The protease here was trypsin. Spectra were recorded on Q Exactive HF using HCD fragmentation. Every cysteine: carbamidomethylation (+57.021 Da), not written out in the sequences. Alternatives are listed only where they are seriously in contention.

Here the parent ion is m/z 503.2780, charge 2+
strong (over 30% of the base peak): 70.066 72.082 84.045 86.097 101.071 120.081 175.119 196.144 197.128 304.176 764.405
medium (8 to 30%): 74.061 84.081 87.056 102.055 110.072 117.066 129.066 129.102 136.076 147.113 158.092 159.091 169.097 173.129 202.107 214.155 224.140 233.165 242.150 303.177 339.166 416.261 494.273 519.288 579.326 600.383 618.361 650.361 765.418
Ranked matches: {"QLNAYLQR": "firm"}
PTMs: none; Elemental formula: C44H72N14O13; Precursor mass error: +1.1 ppm; Explained intensity: 48%; Bonds covered: 6 of 7; Neutral mass: 1004.541 Da; Order taken from the database: Q1-L2
Interpreted peaks:
- y1 +R, 175.119
- y2 +Q, 303.177
- y3 +L, 416.261
- y4 +Y, 579.326
- y5 +A, 650.361
- y6 +N, 764.405
- b2 +QL, 242.150
- y1-NH3, 158.092
- b2-H2O, 224.140
- b3-NH3, 339.166
- a1, 101.071
- a2, 214.155
- parent-H2O^2, 494.273
- Imm-Q-NH3, 84.045
- Imm-L/I, 86.097
- Imm-N, 87.056
- Imm-Y, 136.076